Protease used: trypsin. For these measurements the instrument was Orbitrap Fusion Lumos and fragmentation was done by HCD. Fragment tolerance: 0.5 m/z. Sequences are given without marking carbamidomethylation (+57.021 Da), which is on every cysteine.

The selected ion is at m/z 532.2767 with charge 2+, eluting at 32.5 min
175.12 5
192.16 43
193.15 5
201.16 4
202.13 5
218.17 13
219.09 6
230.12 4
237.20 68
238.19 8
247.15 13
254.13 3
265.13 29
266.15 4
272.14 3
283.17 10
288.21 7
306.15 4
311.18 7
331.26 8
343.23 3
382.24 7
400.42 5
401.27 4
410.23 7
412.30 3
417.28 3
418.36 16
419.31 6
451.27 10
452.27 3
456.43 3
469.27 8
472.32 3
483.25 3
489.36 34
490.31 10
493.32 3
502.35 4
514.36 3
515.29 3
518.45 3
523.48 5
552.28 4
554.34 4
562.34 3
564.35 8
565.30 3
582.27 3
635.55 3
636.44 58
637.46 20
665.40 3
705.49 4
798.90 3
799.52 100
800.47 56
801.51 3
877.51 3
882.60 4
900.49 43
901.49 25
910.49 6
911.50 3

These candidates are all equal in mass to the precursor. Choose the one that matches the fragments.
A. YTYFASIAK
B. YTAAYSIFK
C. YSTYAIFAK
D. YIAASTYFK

A. Matched ions (b and y): 9 for A, 4 for B, 3 for C and 2 for D.

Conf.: very strong, 99%
Identified fragments:
y_2 218.17
a_2 237.20
b_2-H2O 247.15
b_2 265.13
y_3 331.26
b_3-H2O 410.23
y_4 418.36
y_4 iso1 419.31
y_5-NH3 472.32
y_5 489.36
y_5 iso1 490.31
y_6 636.44
y_6 iso1 637.46
y_7 799.52
y_7 iso1 800.47
y_8-H2O 882.60
y_8 900.49
y_8 iso1 901.49